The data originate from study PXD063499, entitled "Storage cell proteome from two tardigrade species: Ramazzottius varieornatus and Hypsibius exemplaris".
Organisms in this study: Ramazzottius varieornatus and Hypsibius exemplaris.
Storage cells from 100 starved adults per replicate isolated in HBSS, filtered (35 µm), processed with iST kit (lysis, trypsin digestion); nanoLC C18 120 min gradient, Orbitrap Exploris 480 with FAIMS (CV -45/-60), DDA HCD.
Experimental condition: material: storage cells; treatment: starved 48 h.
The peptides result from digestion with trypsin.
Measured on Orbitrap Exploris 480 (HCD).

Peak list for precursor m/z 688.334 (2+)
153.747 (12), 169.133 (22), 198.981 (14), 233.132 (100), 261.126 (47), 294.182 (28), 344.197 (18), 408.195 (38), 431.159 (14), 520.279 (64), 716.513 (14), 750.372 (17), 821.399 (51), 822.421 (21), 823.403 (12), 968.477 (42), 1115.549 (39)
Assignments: 233.13 [a2] | 261.13 [b2] | 294.18 [y2] | 344.20 [b3-64] | 408.20 [b3] | 520.28 [y4] | 750.37 [y6] | 821.40 [y7] | 968.48 [y8] | 1115.55 [y9]
Interpretation: M(ox)LFFATEPEFK
Reliability: firm
Close rivals: none in contention
Modified residues: oxidation on M1 | Molecular formula: C66H94N12O18S | Theoretical neutral mass: 1374.6530 Da | Share of listed intensity explained: 80% | Organism: Ramazzottius varieornatus